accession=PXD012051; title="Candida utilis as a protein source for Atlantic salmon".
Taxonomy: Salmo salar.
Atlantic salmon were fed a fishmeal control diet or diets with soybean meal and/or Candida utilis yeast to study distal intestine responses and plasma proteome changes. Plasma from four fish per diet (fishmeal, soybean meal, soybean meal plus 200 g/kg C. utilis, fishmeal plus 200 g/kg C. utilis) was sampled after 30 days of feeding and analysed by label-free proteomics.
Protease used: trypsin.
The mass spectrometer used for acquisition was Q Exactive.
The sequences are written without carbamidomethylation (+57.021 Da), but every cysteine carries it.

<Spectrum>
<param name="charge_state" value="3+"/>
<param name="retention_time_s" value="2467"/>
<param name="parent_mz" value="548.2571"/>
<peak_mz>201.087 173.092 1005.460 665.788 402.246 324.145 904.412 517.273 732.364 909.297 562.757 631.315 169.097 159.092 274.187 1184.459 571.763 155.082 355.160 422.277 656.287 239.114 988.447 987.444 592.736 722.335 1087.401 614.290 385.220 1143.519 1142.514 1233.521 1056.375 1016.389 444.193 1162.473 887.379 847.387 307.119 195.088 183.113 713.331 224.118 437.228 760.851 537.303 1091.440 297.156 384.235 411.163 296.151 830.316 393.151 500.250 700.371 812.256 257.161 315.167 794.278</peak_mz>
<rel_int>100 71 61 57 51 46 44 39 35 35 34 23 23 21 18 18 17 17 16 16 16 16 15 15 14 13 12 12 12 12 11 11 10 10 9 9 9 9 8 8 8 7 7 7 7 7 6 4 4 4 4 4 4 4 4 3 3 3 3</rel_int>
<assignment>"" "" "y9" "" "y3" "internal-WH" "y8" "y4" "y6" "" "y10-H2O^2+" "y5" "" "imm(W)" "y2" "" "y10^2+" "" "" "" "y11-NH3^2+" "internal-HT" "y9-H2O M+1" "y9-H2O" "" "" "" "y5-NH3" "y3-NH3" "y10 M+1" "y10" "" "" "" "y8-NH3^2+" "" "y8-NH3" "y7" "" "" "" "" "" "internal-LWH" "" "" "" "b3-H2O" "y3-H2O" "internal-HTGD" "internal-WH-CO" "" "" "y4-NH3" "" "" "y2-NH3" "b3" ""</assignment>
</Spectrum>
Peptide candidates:
1. NSLWHTGDTNDQVR - 99%
Modifications: none; Chemical formula: C68H103N23O25; Calculated mass: 1641.7495 Da; Error: -0.0 ppm; Explained intensity: 52%; Bonds covered: 10 of 13; Measured neutral mass: 1641.749 Da